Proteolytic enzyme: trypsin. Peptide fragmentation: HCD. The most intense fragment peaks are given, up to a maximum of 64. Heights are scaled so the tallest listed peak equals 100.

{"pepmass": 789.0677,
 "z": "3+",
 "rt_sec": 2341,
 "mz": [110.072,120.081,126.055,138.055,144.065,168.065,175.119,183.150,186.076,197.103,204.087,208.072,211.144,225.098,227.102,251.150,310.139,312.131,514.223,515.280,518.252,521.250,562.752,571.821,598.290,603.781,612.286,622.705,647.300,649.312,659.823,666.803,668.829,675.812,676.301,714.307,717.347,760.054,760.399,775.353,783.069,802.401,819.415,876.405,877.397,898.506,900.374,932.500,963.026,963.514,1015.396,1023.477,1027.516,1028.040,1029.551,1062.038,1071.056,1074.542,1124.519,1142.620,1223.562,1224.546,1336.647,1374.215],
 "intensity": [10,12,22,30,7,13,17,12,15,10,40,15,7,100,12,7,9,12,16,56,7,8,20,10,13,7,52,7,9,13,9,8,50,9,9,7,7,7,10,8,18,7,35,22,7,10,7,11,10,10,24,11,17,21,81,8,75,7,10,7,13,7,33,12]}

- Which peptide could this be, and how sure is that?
  SHSEEATREPVLPLGLQSC[+57.0215]VR - very high, 99%

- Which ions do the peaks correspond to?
  y1 at 175.119, y4 at 521.250, y5 at 649.312, y7 at 819.415, y8 at 932.500, y9 at 1029.551, y9++ at 515.280, y10++ at 571.821, y16++ at 898.506, y17++ at 963.026, y19++ at 1071.056, y20+++ at 760.054, b2 at 225.098, b3 at 312.131, b9++ at 514.223, b10++ at 562.752, b11 at 1223.562, b11++ at 612.286, b12 at 1336.647, b12++ at 668.829, b13++ at 717.347, b15++ at 802.401, b12-H2O++ at 659.823, a2 at 197.103, prec-H2O+++ at 783.069, internal LP-CO at 183.150, internal LP at 211.144, internal EP at 227.102, imm H at 110.072